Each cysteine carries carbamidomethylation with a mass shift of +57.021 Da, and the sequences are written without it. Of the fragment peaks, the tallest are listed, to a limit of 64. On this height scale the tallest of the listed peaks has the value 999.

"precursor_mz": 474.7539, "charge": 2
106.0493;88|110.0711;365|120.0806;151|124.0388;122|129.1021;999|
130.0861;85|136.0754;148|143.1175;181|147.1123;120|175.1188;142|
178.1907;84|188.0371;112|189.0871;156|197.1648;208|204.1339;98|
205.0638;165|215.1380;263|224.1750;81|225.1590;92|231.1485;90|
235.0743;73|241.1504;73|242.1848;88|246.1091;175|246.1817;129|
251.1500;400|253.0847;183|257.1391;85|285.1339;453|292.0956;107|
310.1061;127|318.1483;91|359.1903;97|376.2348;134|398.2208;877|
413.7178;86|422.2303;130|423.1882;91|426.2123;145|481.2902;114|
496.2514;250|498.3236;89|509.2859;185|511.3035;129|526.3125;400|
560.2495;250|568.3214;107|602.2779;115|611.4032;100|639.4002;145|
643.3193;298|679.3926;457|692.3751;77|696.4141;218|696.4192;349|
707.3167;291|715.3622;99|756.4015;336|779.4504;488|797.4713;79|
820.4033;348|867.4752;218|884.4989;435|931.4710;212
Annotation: 106.0493 [y1+], 110.0711 [imm(H)], 120.0806 [imm(F)], 189.0871 [y2-CH4SO+], 224.1750 [b2-H2O+], 225.1590 [b2-NH3+], 235.0743 [y2-H2O+], 242.1848 [b2+], 246.1091 [y3-CH4SO+], 253.0847 [y2+], 292.0956 [y3-H2O+], 310.1061 [y3+], 318.1483 [internal LGM[Oxidation]], 359.1903 [y4-CH4SO+], 398.2208 [internal LFH], 413.7178 [b7-NH3++], 422.2303 [b7++], 423.1882 [y4+], 496.2514 [y5-CH4SO+], 509.2859 [b4-NH3+], 511.3035 [internal LFHL], 526.3125 [b4+], 560.2495 [y5+], 611.4032 [a5+], 639.4002 [b5+], 643.3193 [y6-CH4SO+], 679.3926 [b6-NH3+], 696.4192 [b6+], 707.3167 [y6+], 756.4015 [y7-CH4SO+], 779.4504 [b7-CH4SO+], 820.4033 [y7+]
Plausible peptides: {"KLFHLGM[Oxidation]S": 0.99}
Mods: oxidation on M7 | Precursor mass error: +3.6 ppm | Intensity explained: 54% | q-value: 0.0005 | Observed mass: 947.493 Da | Order taken from the database: none

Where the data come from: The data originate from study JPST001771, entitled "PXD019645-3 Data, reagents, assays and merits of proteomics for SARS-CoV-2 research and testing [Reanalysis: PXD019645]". Conditions of this sample: material: cells. enzyme=trypsin. The instrument used was Orbitrap Fusion Lumos.